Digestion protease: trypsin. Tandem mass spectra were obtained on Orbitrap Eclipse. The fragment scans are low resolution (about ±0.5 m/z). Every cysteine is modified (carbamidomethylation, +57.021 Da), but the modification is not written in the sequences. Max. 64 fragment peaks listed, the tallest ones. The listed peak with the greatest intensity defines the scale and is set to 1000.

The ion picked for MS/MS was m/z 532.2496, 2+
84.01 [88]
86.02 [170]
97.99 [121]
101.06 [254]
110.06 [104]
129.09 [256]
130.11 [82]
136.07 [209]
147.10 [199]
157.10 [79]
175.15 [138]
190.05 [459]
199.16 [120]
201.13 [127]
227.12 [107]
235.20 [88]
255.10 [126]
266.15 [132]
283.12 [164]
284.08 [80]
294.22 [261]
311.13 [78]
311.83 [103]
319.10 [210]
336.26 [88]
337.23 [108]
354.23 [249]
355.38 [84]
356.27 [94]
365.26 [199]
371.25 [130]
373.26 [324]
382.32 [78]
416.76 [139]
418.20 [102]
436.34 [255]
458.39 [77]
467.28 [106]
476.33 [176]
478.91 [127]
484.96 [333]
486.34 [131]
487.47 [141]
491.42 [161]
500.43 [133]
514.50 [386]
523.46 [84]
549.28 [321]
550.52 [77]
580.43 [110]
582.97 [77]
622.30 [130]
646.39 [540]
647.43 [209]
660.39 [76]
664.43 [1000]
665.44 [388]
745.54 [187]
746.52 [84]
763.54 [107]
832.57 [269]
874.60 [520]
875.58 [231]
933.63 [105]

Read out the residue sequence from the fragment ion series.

A precursor at m/z 532.2496 with charge 2+ means a neutral mass of 1062.485 Da.

y ions in order from the C-terminus, measured from water plus a proton (19.018):
y1 175.15: +156.13 = R
y3 373.26: +198.11 = a gap, perhaps P + T, or V + V
y4 486.34: +113.08 = L/I
y5 646.39: +160.05 = C(+57.02)
y6 745.54: +99.15 = V
y7 874.60: +129.06 = E
Last y ion to MH+: 188.89 = residues not identified by this step

b series | from N-terminus | start H+ (1.007):
b ion 190.05: +189.04 = residues not identified by this step
b ion 319.10: +129.05 = E
b ion 418.20: +99.10 = V

That gives (189.04 Da)EVCL(198.11 Da)R; these steps do not settle the rest. Mass does not tell L from I, so L stands for either.

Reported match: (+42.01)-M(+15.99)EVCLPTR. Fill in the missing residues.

- (+42.01)-M(+15.99): calculated 189.046, observed 189.04
- PT: calculated 198.100, observed 198.11
Total: 1062.484 Da calculated, 1062.485 Da from the precursor.

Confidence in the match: 99%
Fragment matches: 86.02: imm L/I; 157.10: y(1)-H2O; 175.15: y(1); 190.05: b(1); 319.10: b(2); 356.27: y(3)-NH3; 373.26: y(3); 418.20: b(3); 486.34: y(4); 523.46: p-H2O(2+); 646.39: y(5); 647.43: y(5) 13C; 745.54: y(6); 746.52: y(6) 13C; 874.60: y(7); 875.58: y(7) 13C